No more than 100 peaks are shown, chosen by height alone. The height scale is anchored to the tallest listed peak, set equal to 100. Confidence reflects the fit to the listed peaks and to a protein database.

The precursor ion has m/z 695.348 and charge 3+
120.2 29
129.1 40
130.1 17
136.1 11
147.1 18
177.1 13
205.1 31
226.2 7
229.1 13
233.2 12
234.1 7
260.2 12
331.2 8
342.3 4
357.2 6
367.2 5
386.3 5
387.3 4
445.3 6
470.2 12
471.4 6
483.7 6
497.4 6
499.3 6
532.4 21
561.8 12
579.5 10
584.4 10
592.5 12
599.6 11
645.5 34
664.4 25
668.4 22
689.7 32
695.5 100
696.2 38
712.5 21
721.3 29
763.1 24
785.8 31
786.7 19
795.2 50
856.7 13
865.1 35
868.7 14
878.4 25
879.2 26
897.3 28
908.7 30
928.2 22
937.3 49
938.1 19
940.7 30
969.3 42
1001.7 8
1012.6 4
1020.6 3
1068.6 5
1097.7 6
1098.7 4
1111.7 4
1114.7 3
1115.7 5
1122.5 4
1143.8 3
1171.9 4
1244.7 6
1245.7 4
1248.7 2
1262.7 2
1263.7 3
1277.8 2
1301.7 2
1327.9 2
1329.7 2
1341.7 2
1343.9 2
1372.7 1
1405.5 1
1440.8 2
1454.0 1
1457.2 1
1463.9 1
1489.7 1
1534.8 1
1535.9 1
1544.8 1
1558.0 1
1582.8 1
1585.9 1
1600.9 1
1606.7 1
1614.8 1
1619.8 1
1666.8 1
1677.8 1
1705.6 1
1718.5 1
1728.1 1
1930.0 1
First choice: FGSGM(+15.99)NM(+15.99)GRINEILSNALK
Assignment confidence: secure
Other candidates: none close
PTMs: oxidation on M5 and oxidation on M7 | Molecular formula: C87H146N26O29S2 | Bond coverage: 15 of 18 | Source protein: Heterogeneous nuclear ribonucleoprotein M (HNRNPM, P52272) | Residues: 363-381 | Taxon: Homo sapiens | Precursor neutral mass: 2083.022 Da
Annotation: imm(F) = 120.2, y1-H2O = 129.1, y1 = 147.1, a2 = 177.1, b2 = 205.1, y2 = 260.2, y3 = 331.2, y4 = 445.3, y5 = 532.4, y15+++ = 579.5, b11++ = 599.6, y6 = 645.5, precursor-H2O+++ = 689.7, y14++ = 795.2, y15++ or b16-H2O++ = 868.7, y16++ = 897.3, y17++ = 940.7, y18++ = 969.3, y9 = 1001.7, y10-NH3 = 1097.7, y10-NH3 iso1 = 1098.7, y10 = 1114.7, y12 = 1327.9

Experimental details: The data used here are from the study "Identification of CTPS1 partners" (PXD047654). Taxon: Homo sapiens. Recorded for this sample: strain: HEK293T; material: cells; extract: GFP-Trap immunoprecipitate, on-bead tryptic digest. The digesting enzyme was trypsin. Fragment spectra were generated by HCD and measured on Orbitrap Fusion. Fragment tolerance: 0.5 m/z.